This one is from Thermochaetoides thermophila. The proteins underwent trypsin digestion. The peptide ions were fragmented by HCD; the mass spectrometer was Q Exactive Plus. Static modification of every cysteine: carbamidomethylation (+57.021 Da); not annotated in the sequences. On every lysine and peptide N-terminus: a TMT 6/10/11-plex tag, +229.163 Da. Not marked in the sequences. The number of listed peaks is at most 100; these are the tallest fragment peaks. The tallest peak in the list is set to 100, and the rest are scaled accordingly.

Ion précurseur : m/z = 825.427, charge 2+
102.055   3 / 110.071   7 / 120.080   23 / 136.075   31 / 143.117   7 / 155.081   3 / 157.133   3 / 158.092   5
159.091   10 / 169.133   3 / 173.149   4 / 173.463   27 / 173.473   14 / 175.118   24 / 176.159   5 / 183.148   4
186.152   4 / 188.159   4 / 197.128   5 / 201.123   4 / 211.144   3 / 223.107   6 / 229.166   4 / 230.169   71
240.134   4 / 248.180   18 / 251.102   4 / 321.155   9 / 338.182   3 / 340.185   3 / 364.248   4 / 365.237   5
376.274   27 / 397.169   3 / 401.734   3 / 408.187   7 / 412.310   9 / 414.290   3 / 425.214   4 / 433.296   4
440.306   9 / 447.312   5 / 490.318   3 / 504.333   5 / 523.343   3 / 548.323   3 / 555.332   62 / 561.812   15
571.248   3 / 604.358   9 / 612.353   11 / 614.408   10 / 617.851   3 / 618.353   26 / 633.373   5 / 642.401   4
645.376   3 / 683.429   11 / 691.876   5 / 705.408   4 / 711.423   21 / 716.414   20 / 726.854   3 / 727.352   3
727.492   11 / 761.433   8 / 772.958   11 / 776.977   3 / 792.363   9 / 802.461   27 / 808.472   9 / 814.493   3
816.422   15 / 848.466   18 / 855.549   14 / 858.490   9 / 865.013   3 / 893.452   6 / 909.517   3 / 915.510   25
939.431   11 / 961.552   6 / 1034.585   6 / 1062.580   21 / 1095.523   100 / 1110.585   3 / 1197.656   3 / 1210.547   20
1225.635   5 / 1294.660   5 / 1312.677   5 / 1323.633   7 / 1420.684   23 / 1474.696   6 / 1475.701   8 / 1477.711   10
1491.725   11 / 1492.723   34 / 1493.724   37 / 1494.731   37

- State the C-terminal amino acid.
  Arginine (R)

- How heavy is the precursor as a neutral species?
  In daltons, 1648.839, from (m/z − 1.00728) × 2.

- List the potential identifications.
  {"PLDGVFGFYSYR": "99%"}

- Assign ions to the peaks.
  1095.52 -> y9; 230.17 -> intact tag; 555.33 -> b3; 136.08 -> Y immonium; 915.51 -> b7; 175.12 -> y1; 120.08 -> F immonium; 1062.58 -> b8; 711.42 -> b5; 1210.55 -> y10; 816.42 -> prec-H2O++; 939.43 -> y7; 612.35 -> b4; 683.43 -> a5; 858.49 -> b6; 440.31 -> b2; 792.36 -> y6; 412.31 -> a2; 321.16 -> y2-NH3; 1323.63 -> y11; 408.19 -> y3-NH3; 1034.59 -> a8; 1294.66 -> b10-H2O; 1312.68 -> b10; 158.09 -> y1-NH3; 1225.64 -> b9; 425.21 -> y3; 338.18 -> y2; 571.25 -> y4-NH3

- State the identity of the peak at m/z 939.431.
  The ion observed at m/z 939.431 is y7. It represents the last 7 residues (FGFYSYR), charge 1+.